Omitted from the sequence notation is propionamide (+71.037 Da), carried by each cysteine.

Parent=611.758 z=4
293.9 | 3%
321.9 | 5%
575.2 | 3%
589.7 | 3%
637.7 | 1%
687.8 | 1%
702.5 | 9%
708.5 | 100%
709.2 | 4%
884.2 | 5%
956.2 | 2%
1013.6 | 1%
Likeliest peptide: FCPDGSPSECHEHADCVLER (possible)
Observed mass: 2443.003 Da
Peak annotations:
293.9	a_2+
321.9	b_2+
589.7	y_14+++
702.5	y_18-H2O+++
708.5	y_18+++
884.2	y_14++
1013.6	y_8+

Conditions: Biological source: Homo sapiens. Recorded for this sample: clinical group: normal disc. The peptides result from digestion with trypsin. The measurements used LTQ Orbitrap Velos as the mass spectrometer and CID for fragmentation. Low-resolution MS/MS; allow 0.5 m/z on fragment masses.